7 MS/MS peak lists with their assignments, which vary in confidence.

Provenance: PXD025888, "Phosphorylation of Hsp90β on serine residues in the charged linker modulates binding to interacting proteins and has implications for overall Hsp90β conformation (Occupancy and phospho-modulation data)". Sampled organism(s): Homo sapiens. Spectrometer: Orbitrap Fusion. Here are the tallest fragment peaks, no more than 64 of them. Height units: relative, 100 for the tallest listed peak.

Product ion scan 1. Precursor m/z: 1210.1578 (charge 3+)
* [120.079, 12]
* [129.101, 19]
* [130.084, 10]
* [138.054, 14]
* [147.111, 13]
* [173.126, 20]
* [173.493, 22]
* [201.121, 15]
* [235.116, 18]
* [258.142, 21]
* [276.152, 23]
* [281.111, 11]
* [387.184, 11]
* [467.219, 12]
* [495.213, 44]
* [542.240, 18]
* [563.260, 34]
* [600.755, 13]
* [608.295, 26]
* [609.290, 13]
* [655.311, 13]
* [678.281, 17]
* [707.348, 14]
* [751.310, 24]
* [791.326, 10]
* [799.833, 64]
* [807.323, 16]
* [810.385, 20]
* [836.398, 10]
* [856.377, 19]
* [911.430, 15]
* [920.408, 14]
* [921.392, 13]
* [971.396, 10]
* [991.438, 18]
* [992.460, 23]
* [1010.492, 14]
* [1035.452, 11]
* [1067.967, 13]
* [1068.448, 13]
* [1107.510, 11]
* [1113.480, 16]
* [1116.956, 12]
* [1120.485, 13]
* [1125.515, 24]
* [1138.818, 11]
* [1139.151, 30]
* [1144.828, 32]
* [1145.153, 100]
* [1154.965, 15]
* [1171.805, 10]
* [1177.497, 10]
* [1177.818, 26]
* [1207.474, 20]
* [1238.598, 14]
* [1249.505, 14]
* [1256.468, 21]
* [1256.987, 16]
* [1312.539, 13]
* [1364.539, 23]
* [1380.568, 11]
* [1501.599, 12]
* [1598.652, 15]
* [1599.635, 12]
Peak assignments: 147.111 y1+ +K, 276.152 y2+ +E, 563.260 y5+ +SAE, 678.281 y6+ +D, 807.323 y7+ +E, 920.408 y8+ +L, 991.438 y9+ +A, 1120.485 y10+ +E, 1249.505 y11+ +E, 1364.539 y12+ +D, 1501.599 y13+ +H, 751.310 y13++, 1598.652 y14+ +P, 799.833 y14++, 856.377 y15++ +L, 971.396 y17++ +DD, 201.121 b2+ +SL, 810.385 b7+, 911.430 b8+ +T, 1010.492 b9+ +V, 1125.515 b10+ +D, 1238.598 b11+ +L, 129.101 y1-H2O+, 130.084 y1-NH3+, 258.142 y2-H2O+, 387.184 y3-H2O+, 791.326 y14-NH3++, 542.240 b5-H2O+, 655.311 b6-H2O+, 1107.510 b10-H2O+, 173.126 a2+, 1177.497 parent-H3PO4+++, 235.116 internal-PH, 1177.818 parent-H3PO4+++ isotope, 1599.635 y14+ isotope
Call: SLEETLHTVDLS[Phospho]S[Phospho]DDDLPHDEEALEDSAEEK (high, 99%)

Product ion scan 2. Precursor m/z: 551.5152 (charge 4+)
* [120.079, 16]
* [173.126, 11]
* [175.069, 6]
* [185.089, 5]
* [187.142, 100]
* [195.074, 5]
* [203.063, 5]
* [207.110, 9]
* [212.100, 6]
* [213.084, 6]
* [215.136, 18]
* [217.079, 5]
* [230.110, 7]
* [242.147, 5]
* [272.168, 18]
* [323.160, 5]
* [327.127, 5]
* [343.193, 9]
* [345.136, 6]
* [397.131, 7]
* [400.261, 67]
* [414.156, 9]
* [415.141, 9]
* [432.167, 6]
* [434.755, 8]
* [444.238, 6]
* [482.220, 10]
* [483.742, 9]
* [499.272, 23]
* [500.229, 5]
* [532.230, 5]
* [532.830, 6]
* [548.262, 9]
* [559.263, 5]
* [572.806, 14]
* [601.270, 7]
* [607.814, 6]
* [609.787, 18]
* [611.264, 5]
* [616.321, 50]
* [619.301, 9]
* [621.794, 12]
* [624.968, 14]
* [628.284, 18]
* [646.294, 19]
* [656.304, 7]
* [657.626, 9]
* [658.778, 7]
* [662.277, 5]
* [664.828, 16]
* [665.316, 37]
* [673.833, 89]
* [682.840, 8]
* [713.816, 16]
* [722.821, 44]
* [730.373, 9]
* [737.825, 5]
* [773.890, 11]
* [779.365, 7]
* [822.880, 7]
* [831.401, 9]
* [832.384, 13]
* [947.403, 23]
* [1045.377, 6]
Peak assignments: 400.261 y3+ +PRK, 483.742 y7++, 548.262 y8++ +E, 621.794 y9++ +F, 665.316 y10++ +S, 722.821 y11++ +D, 482.220 y11+++, 779.365 y12++ +I, 822.880 y13++ +S, 215.136 b2+ +TL, 343.193 b3+ +Q, 444.238 b4+ +T, 559.263 b5+ +D, 646.294 b6+ +S, 434.755 y7-H3PO4++, 499.272 y8-H3PO4++, 572.806 y9-H3PO4++, 616.321 y10-H3PO4++, 656.304 y10-H2O++, 673.833 y11-H3PO4++, 713.816 y11-H2O++, 730.373 y12-H3PO4++, 773.890 y13-H3PO4++, 831.401 y14-H3PO4++, 628.284 b6-H2O+, 187.142 a2+, 175.069 internal-DS-CO, 203.063 internal-DS, 212.100 internal-QT-H2O, 217.079 internal-TD, 230.110 internal-QT, 242.147 internal-LQ, 327.127 internal-QTD-H2O, 345.136 internal-QTD, 432.167 internal-QTDS, 120.079 immonium F
Call: TLQTDSIDSFETQRT[Phospho]PRK (fairly high, 90%) / TLQTDSIDSFET[Phospho]QRTPRK (very low, 10%)
Too few site-determining ions to place the modification firmly.

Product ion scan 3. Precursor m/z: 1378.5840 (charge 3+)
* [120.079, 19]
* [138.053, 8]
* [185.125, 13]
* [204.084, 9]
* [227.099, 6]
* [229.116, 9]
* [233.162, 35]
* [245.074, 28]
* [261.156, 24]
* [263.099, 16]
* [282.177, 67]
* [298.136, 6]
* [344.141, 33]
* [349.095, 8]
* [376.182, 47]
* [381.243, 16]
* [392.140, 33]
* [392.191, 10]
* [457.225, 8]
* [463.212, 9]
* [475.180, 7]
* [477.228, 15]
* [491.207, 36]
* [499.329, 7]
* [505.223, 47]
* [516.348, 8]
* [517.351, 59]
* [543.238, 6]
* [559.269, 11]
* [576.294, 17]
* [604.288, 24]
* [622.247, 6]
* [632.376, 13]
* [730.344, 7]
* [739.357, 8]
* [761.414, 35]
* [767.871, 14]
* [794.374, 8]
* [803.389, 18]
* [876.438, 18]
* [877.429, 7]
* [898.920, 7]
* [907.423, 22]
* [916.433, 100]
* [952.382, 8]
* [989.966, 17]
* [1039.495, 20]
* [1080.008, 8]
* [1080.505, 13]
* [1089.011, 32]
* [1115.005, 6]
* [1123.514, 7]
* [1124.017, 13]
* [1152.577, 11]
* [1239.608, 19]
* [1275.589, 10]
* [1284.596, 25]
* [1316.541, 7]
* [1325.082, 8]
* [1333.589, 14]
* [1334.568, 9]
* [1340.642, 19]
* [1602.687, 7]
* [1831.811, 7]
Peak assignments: 185.125 y1+ +R[Label:13C(6)15N(4)], 282.177 y2+ +P, 381.243 y3+ +V, 517.351 y4+ +K[Label:13C(6)15N(2)], 632.376 y5+ +D, 761.414 y6+ +E, 876.438 y7+ +D, 1039.495 y8+ +Y, 1152.577 y9+ +L, 1239.608 y10+ +S, 1340.642 y11+ +T, 739.357 y12++ +H, 767.871 y13++ +G, 803.389 y14++ +A, 916.433 y16++ +PE, 989.966 y17++ +F, 1089.011 y19++ +PT, 1333.589 y23++, 261.156 b2+ +IF, 376.182 b3+ +D, 505.223 b4+ +E, 604.288 b5+ +V, 952.382 b8+ +MGC[Carbamidomethyl], 730.344 y12-H2O++, 794.374 y14-H2O++, 907.423 y16-H2O++, 1080.008 y19-H2O++, 1080.505 y19-NH3++, 1123.514 y20-H3PO4++, 1284.596 y23-H3PO4++, 1325.082 y23-NH3++, 233.162 a2+, 477.228 a4+, 576.294 a5+, 227.099 internal-PE, 229.116 internal-EV, 245.074 internal-DE, 263.099 internal-FD, 298.136 internal-PEA, 344.141 internal-DEV, 349.095 internal-MGC[Carbamidomethyl], 392.140 internal-FDE, 475.180 internal-DEVM, 491.207 internal-FDEV, 120.079 immonium F, 877.429 y7+ isotope, 1124.017 y20-H3PO4++ isotope
Call: IFDEVMGC[Carbamidomethyl]FSDS[Phospho]PPQS[Phospho]PTFPEAGHTSLYDEDK[Label:13C(6)15N(2)]VPR[Label:13C(6)15N(4)] (medium, 75%) / IFDEVMGC[Carbamidomethyl]FS[Phospho]DSPPQS[Phospho]PTFPEAGHTSLYDEDK[Label:13C(6)15N(2)]VPR[Label:13C(6)15N(4)] (very low, 20%)
Too few site-determining ions to place the modification firmly.

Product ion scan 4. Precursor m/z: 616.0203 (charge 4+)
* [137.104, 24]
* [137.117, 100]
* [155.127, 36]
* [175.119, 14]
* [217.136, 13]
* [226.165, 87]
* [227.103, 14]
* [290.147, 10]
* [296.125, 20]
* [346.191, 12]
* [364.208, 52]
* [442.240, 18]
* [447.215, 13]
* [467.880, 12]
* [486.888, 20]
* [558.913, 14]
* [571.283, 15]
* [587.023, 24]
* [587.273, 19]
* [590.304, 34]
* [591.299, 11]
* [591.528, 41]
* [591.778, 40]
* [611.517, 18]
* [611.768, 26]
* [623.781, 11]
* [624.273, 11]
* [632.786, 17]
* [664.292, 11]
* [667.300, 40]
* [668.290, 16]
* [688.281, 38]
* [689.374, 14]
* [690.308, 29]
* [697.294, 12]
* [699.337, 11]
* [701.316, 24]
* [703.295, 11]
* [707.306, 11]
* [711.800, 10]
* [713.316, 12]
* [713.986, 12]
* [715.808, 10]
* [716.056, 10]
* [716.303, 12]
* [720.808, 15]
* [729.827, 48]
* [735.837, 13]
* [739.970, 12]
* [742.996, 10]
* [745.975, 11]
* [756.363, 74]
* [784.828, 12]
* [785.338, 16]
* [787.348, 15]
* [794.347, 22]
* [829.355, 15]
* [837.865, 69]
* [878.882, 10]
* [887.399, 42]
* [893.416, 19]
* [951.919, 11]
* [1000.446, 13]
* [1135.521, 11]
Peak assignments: 155.127 y1+ +K[Label:13C(6)15N(2)], 226.165 y2+ +A, 442.240 y4+ +SE, 571.283 y5+ +E, 699.337 y6+ +Q, 756.363 y7+ +G, 893.416 y8+ +H, 447.215 y8++, 1135.521 y10+ +NQ, 632.786 y11++ +E, 701.316 y12++ +H, 467.880 y12+++, 729.827 y13++ +G, 486.888 y13+++, 794.347 y14++ +E, 837.865 y15++ +S, 558.913 y15+++, 887.399 y16++ +V, 951.919 y17++ +E, 1000.446 y18++ +P, 667.300 y18+++, 688.281 b6+, 787.348 b7+ +V, 784.828 b14++, 745.975 b20+++, 137.117 y1-H2O+, 623.781 y11-H2O++, 624.273 y11-NH3++, 785.338 y14-H2O++, 829.355 y15-NH3++, 878.882 y16-NH3++, 364.208 b4-H3PO4+, 590.304 b6-H3PO4+, 689.374 b7-H3PO4+, 711.800 b13-H2O++, 735.837 b14-H3PO4++, 591.528 parent-H3PO4++++, 611.517 parent-H2O++++, 611.768 parent-NH3++++, 227.103 internal-PE, 591.299 b6-H3PO4+ isotope, 591.778 parent-H3PO4++++ isotope
Call: K[Label:13C(6)15N(2)]SAS[Phospho]PEVSEGHENQHGQESEAK[Label:13C(6)15N(2)] (medium, 65%) / K[Label:13C(6)15N(2)]S[Phospho]ASPEVSEGHENQHGQESEAK[Label:13C(6)15N(2)] (very low, 30%)
Too few site-determining ions to place the modification firmly.

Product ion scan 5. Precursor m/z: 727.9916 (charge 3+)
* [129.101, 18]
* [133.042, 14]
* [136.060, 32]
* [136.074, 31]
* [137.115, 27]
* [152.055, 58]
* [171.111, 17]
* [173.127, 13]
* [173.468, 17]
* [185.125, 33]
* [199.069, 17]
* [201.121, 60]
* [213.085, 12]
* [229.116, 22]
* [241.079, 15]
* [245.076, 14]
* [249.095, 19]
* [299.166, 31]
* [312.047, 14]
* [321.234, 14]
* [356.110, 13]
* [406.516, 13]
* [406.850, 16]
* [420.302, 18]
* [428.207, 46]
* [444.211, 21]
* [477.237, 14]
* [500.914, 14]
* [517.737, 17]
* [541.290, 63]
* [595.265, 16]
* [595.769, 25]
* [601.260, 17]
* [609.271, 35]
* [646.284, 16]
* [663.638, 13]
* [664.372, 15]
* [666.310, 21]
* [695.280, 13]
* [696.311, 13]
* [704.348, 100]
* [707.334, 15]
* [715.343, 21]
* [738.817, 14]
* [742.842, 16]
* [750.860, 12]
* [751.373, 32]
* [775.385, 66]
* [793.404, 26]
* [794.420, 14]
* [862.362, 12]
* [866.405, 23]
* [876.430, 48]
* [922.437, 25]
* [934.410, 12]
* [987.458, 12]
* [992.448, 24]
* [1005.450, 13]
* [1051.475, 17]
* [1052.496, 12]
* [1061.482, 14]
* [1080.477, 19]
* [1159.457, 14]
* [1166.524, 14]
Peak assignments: 185.125 y1+ +R[Label:13C(6)15N(4)], 299.166 y2+ +N, 428.207 y3+ +E, 541.290 y4+ +L, 704.348 y5+ +Y, 775.385 y6+ +A, 876.430 y7+ +T, 229.116 b2+ +DI, 866.405 b7+, 987.458 y8-H2O+, 992.448 b9-H3PO4+, 1159.457 b10-H2O+, 695.280 b12-H2O++, 201.121 a2+, 245.076 internal-ED, 136.074 immonium Y
Call: DILR[Label:13C(6)15N(4)]NEDS[Phospho]GSETAYLENR[Label:13C(6)15N(4)] (fairly high, 85%) / DILR[Label:13C(6)15N(4)]NEDSGS[Phospho]ETAYLENR[Label:13C(6)15N(4)] (very low, 10%)
Too few site-determining ions to place the modification firmly.

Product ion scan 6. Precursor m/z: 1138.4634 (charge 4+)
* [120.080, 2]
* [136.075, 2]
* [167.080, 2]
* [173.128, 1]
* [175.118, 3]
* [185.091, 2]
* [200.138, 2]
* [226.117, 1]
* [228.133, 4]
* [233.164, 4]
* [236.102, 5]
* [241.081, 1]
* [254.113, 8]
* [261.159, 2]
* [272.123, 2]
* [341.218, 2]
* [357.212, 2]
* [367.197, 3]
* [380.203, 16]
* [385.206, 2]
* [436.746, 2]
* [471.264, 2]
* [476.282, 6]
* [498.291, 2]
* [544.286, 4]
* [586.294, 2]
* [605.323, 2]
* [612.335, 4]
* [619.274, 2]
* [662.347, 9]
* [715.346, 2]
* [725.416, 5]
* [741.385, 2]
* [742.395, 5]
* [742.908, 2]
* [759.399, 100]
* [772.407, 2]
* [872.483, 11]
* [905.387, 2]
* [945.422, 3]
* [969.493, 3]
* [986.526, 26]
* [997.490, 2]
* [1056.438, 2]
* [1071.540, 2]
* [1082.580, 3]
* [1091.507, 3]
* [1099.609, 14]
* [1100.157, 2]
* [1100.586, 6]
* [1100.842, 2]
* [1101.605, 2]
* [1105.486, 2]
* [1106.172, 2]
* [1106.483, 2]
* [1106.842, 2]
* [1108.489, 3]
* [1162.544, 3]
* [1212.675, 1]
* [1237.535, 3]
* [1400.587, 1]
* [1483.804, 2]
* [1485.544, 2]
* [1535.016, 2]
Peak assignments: none
Call: no confident match

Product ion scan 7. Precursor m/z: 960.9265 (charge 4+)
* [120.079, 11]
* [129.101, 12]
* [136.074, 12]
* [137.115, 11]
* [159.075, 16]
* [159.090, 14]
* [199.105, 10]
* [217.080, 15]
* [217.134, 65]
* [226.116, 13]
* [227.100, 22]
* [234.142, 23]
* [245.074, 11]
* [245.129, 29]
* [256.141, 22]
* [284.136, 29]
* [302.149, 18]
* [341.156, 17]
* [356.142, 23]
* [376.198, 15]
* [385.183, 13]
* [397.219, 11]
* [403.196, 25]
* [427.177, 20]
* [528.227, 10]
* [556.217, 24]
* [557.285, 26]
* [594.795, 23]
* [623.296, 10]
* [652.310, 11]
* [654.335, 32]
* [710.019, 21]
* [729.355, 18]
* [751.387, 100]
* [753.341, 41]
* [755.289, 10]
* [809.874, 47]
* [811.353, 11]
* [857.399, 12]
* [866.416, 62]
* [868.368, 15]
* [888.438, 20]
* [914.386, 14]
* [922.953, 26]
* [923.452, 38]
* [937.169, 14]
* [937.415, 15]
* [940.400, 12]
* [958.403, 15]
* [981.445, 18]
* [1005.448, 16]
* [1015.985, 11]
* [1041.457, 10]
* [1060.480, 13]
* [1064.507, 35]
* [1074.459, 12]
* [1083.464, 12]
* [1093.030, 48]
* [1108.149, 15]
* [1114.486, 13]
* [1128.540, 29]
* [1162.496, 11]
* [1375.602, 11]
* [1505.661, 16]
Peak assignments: 234.142 y2+ +SK, 557.285 y5+ +PPE, 654.335 y6+ +P, 751.387 y7+ +P, 376.198 y7++, 888.438 y8+ +H, 1060.480 y10+ +GD, 594.795 y11++ +K, 652.310 y12++ +D, 1505.661 y14+ +SD, 753.341 y14++, 809.874 y15++ +L, 866.416 y16++ +L, 922.953 y17++ +I, 1015.985 y18++ +W, 1064.507 y19++ +P, 710.019 y19+++, 1093.030 y20++ +G, 1128.540 y21++ +A, 1114.486 y30+++, 245.129 b2+ +ML, 302.149 b3+ +G, 403.196 b4+ +T, 958.403 b9+, 129.101 y1-H2O+, 857.399 y16-H2O++, 284.136 b3-H2O+, 385.183 b4-H2O+, 811.353 b8-H2O+, 940.400 b9-H2O+, 217.134 a2+, 159.075 internal-GT, 199.105 internal-TP, 217.080 internal-ES, 226.116 internal-AGP, 227.100 internal-PE, 245.074 internal-ED, 341.156 internal-GPW, 356.142 internal-PEE, 397.219 internal-PWI, 427.177 internal-PEEA, 556.217 internal-PEEAE, 159.090 immonium W, 923.452 y17++ isotope
Call: MLGTPEEAESS[Phospho]EDEAGPWILLSDDKGDHPPPPESK (low, 55%) / MLGTPEEAES[Phospho]SEDEAGPWILLSDDKGDHPPPPESK (very low, 35%) / MLGT[Phospho]PEEAESSEDEAGPWILLSDDKGDHPPPPESK (very low, 10%)
Too few site-determining ions to place the modification firmly.